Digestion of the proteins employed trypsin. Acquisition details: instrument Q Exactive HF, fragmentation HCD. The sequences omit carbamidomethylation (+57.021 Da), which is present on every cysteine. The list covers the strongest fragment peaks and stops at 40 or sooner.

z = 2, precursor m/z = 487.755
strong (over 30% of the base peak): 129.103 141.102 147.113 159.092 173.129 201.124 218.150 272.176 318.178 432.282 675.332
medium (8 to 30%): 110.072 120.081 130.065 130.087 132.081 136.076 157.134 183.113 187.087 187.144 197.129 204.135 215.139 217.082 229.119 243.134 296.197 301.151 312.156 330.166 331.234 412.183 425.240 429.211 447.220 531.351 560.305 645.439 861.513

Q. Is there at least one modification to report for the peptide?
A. None.

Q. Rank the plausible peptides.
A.
* LWDLENGK, 0.99

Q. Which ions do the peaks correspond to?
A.
147.113  y1
204.135  y2
318.178  y3
447.220  y4
560.305  y5
675.332  y6
129.103  y1-H2O
130.087  y1-NH3
301.151  y3-NH3
429.211  y4-H2O
272.176  a2
159.092  Imm-W
Probable second peptide in the scan: LSEIVTLAK, 2+, precursor 487.30. Ions: b2 201.124, y2 218.150, b3 330.166, y3 331.234, y4 432.282, y5 531.351